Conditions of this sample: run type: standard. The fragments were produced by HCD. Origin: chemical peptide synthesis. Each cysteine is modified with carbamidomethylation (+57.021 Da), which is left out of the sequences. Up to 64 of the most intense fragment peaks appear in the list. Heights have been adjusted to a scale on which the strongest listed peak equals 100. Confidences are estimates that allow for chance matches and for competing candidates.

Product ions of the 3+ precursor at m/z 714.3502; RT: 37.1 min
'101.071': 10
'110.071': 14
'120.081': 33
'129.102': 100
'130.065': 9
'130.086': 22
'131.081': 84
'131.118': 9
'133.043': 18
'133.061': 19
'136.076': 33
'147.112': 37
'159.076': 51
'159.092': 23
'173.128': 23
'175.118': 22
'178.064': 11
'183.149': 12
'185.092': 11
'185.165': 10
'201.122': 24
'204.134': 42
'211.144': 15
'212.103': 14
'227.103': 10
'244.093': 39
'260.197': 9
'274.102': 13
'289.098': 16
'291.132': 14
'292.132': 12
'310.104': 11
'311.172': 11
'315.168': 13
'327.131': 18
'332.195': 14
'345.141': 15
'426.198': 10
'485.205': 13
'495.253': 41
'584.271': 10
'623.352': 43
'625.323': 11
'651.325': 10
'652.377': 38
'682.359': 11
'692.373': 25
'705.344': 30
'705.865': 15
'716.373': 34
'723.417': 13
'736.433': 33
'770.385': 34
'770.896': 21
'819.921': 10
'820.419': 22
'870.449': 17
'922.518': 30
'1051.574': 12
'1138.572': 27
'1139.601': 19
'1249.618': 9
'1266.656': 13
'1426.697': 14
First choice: SADQTVLCQSEWLKYQGK
P(correct): 99%
PTMs: only the fixed ones
Chemical formula: C93H145N25O31S
Calculated monoisotopic mass: 2140.0259 Da
Precursor error: +1.3 ppm
Share of listed intensity explained: 66%
Peaks accounted for: [(147.112, "y1+"), (204.134, "y2+"), (332.195, "y3+"), (495.253, "y4+"), (623.352, "y5+"), (736.433, "y6+"), (922.518, "y7+"), (1051.574, "y8+"), (1138.572, "y9+"), (1266.656, "y10+"), (1426.697, "y11+"), (770.385, "y12++"), (819.921, "y13++"), (870.449, "y14++"), (159.076, "b2+"), (274.102, "b3+"), (129.102, "y1-H2O+"), (130.086, "y1-NH3+"), (315.168, "y3-NH3+"), (1249.618, "y10-NH3+"), (625.323, "y10-NH3++"), (485.205, "b5-H2O+"), (584.271, "b6-H2O+"), (131.081, "a2+"), (173.128, "int TV-CO"), (201.122, "int TV"), (244.093, "int DQ"), (289.098, "int CQ"), (292.132, "int YQ"), (327.131, "int DQT-H2O"), (345.141, "int DQT"), (101.071, "imm Q"), (133.043, "imm C(cam)"), (136.076, "imm Y"), (159.092, "imm W")]